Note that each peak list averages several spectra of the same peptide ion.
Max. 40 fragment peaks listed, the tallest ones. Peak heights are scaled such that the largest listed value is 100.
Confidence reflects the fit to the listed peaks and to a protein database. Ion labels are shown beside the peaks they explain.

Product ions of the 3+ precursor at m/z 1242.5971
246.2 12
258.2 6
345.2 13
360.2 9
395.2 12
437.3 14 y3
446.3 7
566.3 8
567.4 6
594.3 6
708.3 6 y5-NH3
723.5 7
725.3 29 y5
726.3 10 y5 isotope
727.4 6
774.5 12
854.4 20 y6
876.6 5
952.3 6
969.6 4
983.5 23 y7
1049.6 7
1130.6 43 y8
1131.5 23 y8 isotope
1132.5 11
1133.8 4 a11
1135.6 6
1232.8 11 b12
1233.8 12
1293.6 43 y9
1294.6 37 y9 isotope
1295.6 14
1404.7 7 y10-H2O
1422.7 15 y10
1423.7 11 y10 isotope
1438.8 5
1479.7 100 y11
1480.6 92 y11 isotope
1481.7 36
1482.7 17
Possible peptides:
1. VVMEKPL(+6)GTSLATSQEINDQVGEYFEEC(cam)QVYR, probability 90%
Mods: a heavy SILAC label on L7 and carbamidomethylation on C28
Explained intensity: 68%
Protein match: Glucose-6-phosphate 1-dehydrogenase (zwf, P0AC53)
Order taken from the database: V1-A12, T13-V21, C28-Q29, V30-R32

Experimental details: The sample was sourced from Escherichia coli. The fragmentation method was HCD. Fragment tolerance: 0.5 m/z.